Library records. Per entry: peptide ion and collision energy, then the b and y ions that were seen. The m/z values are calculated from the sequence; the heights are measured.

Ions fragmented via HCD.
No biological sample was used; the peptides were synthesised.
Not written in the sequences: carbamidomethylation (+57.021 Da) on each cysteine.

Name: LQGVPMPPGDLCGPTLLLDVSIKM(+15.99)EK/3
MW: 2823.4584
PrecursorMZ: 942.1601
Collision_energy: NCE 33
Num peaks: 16
147.113 79 y1
242.150 722 b2
299.171 999 b3
398.240 178 b4
423.191 112 y3
539.794 28 y9^2
551.286 137 y4
626.333 56 b6
664.370 67 y5
751.402 99 y6
850.470 130 y7
965.497 118 y8
1051.547 85 y19^2
1078.581 130 y9
1100.074 893 y20^2
1214.120 122 y22^2

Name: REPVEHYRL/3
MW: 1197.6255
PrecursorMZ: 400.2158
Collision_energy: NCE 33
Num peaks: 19
132.102 41 y1
192.106 5 b3^2
286.151 999 b2
288.203 98 y2
294.666 328 y4^2
359.188 11 y5^2
374.690 57 b6^2
383.204 469 b3
408.722 6 y6^2
451.266 697 y3
456.222 19 b7^2
457.248 49 y7^2
482.272 566 b4
588.325 633 y4
611.315 455 b5
717.368 359 y5
748.374 16 b6
816.436 37 y6
913.489 15 y7

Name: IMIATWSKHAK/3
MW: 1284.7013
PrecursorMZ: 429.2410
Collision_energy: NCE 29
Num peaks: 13
147.113 236 y1
218.150 69 y2
245.132 251 b2
355.209 123 y3
378.711 46 y6^2
429.253 999 b4
464.754 410 y8^2
521.296 724 y9^2
570.336 144 y5
586.816 504 y10^2
756.415 158 y6
857.463 197 y7
928.500 192 y8

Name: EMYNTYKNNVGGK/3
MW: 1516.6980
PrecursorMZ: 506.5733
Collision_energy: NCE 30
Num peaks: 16
147.113 102 y1
204.134 116 y2
261.090 98 b2
261.156 519 y3
358.706 146 y7^2
360.224 130 y4
440.238 242 y8^2
474.267 113 y5
490.762 497 y9^2
547.783 714 y10^2
588.310 346 y6
629.315 999 y11^2
694.835 91 y12^2
716.405 286 y7
879.468 135 y8
980.516 98 y9

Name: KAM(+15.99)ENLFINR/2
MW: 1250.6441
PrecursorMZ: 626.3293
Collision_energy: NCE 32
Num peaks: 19
175.119 483 y1
200.139 288 b2
289.162 389 y2
347.175 104 b3
402.246 463 y3
476.217 110 b4
526.763 102 y8^2
549.314 967 y4
562.282 44 y9^2
590.260 48 b5
662.398 609 y5
703.344 139 b6
776.441 923 y6
850.413 107 b7
905.484 999 y7
963.497 84 b8
1052.519 419 y8
1077.540 32 b9
1123.556 598 y9

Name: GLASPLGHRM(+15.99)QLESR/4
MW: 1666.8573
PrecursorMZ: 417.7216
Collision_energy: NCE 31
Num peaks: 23
171.113 309 b2
175.119 79 y1
242.150 35 b3
262.151 311 y2
358.182 23 y8^3
377.189 39 y9^3
391.194 50 y3
414.884 77 y10^3
426.235 362 b5
426.564 107 b12^3
447.235 999 y11^3
468.240 66 y7^2
476.246 235 y12^3
499.925 42 y13^3
504.278 32 y4
536.769 127 y8^2
565.280 960 y9^2
621.822 576 y10^2
632.336 31 y5
639.343 163 b12^2
670.349 558 y11^2
713.865 33 y12^2
779.372 9 y6

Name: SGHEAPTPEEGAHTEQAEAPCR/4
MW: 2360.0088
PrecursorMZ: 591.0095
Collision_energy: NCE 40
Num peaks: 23
145.061 69 b2
175.119 550 y1
216.605 122 y3^2
282.120 294 b3
290.130 151 b6^2
411.162 681 b4
432.202 902 y3
482.199 999 b5
503.239 767 y4
579.252 137 b6
582.252 200 b12^2
599.767 217 y10^2
627.279 121 y17^3
632.282 402 y5
635.286 126 y11^2
663.796 145 y12^2
680.300 206 b7
703.319 342 y6
792.839 106 y14^2
831.378 298 y7
841.365 206 y15^2
960.420 247 y8
1061.468 293 y9

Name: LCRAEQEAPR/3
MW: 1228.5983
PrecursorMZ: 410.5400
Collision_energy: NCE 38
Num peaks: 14
136.589 35 y2^2
175.119 684 y1
215.615 64 b3^2
272.172 547 y2
343.209 638 y3
430.223 157 b3
472.251 386 y4
478.749 138 y8^2
501.260 52 b4
558.764 999 y9^2
600.310 191 y5
630.303 215 b5
758.361 81 b6
800.390 233 y7